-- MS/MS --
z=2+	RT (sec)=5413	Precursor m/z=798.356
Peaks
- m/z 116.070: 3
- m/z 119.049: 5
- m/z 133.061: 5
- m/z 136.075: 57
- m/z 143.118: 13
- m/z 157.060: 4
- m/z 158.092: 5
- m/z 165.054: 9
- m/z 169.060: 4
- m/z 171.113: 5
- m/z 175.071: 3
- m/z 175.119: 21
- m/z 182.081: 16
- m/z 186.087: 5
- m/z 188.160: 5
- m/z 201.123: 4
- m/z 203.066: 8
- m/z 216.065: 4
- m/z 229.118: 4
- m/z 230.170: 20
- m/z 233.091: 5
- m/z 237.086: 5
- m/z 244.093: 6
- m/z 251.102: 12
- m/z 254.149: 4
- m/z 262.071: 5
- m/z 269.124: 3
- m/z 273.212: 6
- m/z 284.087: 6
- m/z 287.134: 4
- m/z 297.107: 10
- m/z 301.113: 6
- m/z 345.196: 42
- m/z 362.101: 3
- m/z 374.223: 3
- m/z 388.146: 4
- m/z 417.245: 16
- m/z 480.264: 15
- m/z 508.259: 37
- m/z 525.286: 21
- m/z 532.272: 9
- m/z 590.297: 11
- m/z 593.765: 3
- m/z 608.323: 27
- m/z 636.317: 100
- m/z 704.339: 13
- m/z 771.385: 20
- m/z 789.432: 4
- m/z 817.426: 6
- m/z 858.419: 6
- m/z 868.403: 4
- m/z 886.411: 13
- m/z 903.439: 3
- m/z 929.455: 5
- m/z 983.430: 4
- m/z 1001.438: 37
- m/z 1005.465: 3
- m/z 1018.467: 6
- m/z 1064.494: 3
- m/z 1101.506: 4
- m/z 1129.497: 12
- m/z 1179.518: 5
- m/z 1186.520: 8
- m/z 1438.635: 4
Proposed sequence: [TMT6plex]-DYQYSDQGIDY, probability 0.99
Calculated mass: 1594.6990 Da
Matched intensity: 68%
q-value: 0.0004
Protein match: Calponin-3 (CNN3, Q15417)
Protein positions: 319-329
Precursor neutral mass: 1594.697 Da
Order not fixed by the main ion series: Y4-S5
Fragment annotation:
immonium Y 136.08
GI-CO internal 143.12
QG-CO internal 158.09
GI internal 171.11
SD-CO internal 175.07
y1 182.08
QG internal 186.09
ID-CO internal 201.12
SD internal 203.07
ID internal 229.12
intact tag 230.17
YS-H2O internal 233.09
DQ internal 244.09
YS internal 251.10
y2 297.11
DQG internal 301.11
b1 345.20
SDQG internal 388.15
a2 480.26
b2 508.26
a3 608.32
b3 636.32
a5 858.42
b5-H2O 868.40
b5 886.41
b6-H2O 983.43
b6 1001.44
a7 1101.51
b7 1129.50
b8 1186.52
Likely interfering peptide: [TMT6plex]-GSTDNLMDDIER, 2+, precursor 797.88. Ions: y1 175.12, b2 374.22, y3 417.25, y4 532.27, b4 590.30, b5 704.34, b6 817.43, y8 1005.47

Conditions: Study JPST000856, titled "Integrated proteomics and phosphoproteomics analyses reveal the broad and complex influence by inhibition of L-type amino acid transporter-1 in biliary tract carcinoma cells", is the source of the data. Sample from Homo sapiens. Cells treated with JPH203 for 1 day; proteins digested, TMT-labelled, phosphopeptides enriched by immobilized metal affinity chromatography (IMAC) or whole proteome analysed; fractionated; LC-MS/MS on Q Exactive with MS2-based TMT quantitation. Experimental condition: strain: KKU-213; material: biliary tract cancer cells; extract: whole proteome. Digestion: trypsin. The data come from Q Exactive.